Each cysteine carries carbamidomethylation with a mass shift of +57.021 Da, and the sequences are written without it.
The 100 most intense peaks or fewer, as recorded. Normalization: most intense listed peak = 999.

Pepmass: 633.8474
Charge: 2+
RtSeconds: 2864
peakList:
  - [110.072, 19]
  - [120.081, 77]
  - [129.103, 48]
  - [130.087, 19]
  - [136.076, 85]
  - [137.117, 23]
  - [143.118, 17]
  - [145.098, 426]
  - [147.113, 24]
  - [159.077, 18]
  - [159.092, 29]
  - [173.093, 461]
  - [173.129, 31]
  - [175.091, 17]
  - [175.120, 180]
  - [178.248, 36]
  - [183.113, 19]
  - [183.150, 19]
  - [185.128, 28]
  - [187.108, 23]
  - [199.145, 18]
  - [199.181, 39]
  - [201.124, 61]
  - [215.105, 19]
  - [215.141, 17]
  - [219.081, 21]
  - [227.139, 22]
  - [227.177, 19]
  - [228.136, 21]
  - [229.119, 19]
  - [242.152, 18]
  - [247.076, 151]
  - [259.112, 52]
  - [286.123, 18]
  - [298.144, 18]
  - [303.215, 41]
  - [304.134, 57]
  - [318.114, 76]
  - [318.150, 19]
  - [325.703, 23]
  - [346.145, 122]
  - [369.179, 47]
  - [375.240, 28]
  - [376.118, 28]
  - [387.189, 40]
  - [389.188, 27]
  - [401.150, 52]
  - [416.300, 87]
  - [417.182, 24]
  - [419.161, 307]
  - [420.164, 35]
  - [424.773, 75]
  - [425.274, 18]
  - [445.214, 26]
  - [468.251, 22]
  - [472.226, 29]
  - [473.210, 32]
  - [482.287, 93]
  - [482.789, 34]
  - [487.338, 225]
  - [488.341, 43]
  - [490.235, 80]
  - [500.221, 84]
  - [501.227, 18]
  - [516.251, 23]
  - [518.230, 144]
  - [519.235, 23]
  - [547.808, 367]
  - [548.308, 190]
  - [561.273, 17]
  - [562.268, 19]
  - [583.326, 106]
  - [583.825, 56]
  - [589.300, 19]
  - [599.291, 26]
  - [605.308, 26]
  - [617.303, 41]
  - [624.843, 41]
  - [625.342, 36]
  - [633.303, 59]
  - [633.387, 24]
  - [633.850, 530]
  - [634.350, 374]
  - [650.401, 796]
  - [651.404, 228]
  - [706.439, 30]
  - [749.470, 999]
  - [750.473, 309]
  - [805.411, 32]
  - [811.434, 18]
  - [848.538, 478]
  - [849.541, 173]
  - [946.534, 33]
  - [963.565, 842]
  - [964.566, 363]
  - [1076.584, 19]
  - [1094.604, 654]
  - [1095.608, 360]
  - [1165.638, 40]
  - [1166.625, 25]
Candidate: TAMDVVYALKR (prob. 99%)
Modified residues: none; Error: +0.0 ppm; Intensity explained: 89%; Cleavages seen: 10 of 10; Species: Homo sapiens; Observed mass: 1265.680 Da; Cleavage: one end was not made by the enzyme
Peaks accounted for:
* 175.120 = y1
* 303.215 = y2
* 416.300 = y3
* 487.338 = y4
* 650.401 = y5
* 325.703 = y5^2+
* 749.470 = y6
* 375.240 = y6^2+
* 848.538 = y7
* 424.773 = y7^2+
* 963.565 = y8
* 482.287 = y8^2+
* 1094.604 = y9
* 547.808 = y9^2+
* 1165.638 = y10
* 583.326 = y10^2+
* 173.093 = b2
* 304.134 = b3
* 419.161 = b4
* 518.230 = b5
* 617.303 = b6
* 946.534 = y8-NH3
* 286.123 = b3-H2O
* 401.150 = b4-H2O
* 500.221 = b5-H2O
* 599.291 = b6-H2O
* 145.098 = a2
* 490.235 = a5
* 589.300 = a6
* 624.843 = precursor-H2O^2+
* 633.850 = precursor^2+
* 185.128 = int AL
* 187.108 = int DV-CO
* 199.145 = int VV
* 215.105 = int DV
* 219.081 = int MD-CO
* 247.076 = int MD
* 318.114 = int AMD
* 346.145 = int MDV
* 417.182 = int AMDV
* 445.214 = int MDVV
* 136.076 = immonium Y
* 420.164 = b4 iso1
* 425.274 = y7^2+ iso1
* 482.789 = y8^2+ iso1
* 488.341 = y4 iso1
* 501.227 = b5-H2O iso1
* 519.235 = b5 iso1
* 548.308 = y9^2+ iso1
* 583.825 = y10^2+ iso1
* 625.342 = precursor-H2O^2+ iso1
* 634.350 = precursor^2+ iso1
* 651.404 = y5 iso1
* 750.473 = y6 iso1
* 849.541 = y7 iso1
* 964.566 = y8 iso1
* 1095.608 = y9 iso1

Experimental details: The specimen is from Homo sapiens. Sample conditions: strain: PC-3; material: cells; extract: streptavidin pull-down of APEX-biotinylated proteins; silac mix: light empty-vector APEX control and heavy APEX-G3BP1. Protease for the digest: trypsin. The instrument in this experiment was Orbitrap Fusion Lumos; ions were fragmented by HCD.